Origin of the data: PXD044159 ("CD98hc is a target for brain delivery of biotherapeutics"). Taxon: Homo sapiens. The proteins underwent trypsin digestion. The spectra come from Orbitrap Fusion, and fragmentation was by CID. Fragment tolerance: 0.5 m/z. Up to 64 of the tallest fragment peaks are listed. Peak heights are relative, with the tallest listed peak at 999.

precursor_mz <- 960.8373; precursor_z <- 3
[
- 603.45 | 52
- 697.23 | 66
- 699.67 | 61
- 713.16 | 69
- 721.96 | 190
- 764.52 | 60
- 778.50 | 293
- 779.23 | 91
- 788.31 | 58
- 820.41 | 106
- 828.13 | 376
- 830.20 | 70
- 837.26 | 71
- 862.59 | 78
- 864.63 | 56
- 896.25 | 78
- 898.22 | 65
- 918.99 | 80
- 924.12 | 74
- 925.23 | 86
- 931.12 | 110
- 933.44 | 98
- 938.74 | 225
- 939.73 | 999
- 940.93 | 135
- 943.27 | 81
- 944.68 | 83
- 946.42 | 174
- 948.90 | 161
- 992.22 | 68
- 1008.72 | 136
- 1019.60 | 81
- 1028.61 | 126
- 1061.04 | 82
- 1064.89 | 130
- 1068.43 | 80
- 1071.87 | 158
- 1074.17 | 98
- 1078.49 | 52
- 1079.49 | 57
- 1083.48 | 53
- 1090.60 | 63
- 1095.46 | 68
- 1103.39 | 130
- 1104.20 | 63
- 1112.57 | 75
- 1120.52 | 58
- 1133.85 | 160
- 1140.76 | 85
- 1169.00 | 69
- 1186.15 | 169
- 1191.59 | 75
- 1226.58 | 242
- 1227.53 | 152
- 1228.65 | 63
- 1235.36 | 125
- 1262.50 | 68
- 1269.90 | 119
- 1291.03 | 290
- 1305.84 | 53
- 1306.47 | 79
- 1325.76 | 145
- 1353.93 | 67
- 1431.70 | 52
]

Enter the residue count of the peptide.
25 residues long.

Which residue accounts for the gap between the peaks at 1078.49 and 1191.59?
For a gap of 113.10, the match is leucine or isoleucine (L/I), with residue mass 113.08.

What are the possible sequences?
(+229.16)-LTTPTYGDLNHLVSATM(+15.99)SGVTTSLR (secure)

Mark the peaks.
820.41 is y_8 | 1068.43 is y_10 | 1226.58 is y_12 | 1325.76 is y_13 | 788.31 is y_15 2+ | 1269.90 is y_24 2+ | 1078.49 is b_8 | 1191.59 is b_9 | 1305.84 is b_10 | 721.96 is b_11 2+ | 778.50 is b_12 2+ | 828.13 is b_13 2+ | 1103.39 is b_19 2+ | 1353.93 is b_24 2+ | 1227.53 is y_12 iso1

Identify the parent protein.
Tubulin beta-6 chain (TUBB6, Q9BUF5), residues 217 to 241.

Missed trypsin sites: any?
Missed cleavages: none.

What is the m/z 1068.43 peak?
That peak, m/z 1068.43, is y_10: the last 10 residues (TMSGVTTSLR), charge 1+.